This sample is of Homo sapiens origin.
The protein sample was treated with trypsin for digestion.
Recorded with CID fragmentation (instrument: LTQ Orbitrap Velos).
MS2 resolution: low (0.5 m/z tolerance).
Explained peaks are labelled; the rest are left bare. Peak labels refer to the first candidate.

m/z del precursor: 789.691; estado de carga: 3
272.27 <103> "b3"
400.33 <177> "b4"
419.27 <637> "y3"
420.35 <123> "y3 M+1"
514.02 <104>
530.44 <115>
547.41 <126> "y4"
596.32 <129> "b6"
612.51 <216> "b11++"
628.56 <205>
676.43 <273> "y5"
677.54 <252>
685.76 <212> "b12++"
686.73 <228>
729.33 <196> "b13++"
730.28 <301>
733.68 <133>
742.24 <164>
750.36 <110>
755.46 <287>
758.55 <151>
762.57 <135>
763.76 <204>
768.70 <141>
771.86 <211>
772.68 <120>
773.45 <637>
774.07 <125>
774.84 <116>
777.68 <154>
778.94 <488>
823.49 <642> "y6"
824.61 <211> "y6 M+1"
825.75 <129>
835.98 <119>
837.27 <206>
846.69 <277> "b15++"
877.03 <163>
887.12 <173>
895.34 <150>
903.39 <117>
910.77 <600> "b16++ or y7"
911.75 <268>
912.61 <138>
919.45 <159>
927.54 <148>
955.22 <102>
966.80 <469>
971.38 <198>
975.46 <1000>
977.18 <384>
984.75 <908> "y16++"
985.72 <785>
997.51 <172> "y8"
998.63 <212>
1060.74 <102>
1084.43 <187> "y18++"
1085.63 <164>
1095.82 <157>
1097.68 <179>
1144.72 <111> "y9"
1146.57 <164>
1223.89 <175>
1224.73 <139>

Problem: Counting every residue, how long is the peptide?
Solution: The peptide is 20 residues long.

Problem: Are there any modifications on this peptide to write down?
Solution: Yes, this peptide carries oxidation on M12.

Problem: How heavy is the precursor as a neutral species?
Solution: Neutral mass: 2366.051 Da; formula: (m/z − 1.00728) × 3.

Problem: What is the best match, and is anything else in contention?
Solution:
#1 AEAQPVHQAYQM[Oxidation]SSFEQPFR	99%

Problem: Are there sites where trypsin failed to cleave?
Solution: No missed sites.

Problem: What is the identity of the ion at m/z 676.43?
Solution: The peak at m/z 676.43 is the ion y5, which here means the last 5 residues (EQPFR), charge 1+.

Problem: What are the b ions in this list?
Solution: b3, b4, b6, b11, b12, b13 and b15.

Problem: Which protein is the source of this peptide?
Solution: Zinc finger protein 148 (ZNF148, Q9UQR1), residues 715 to 734.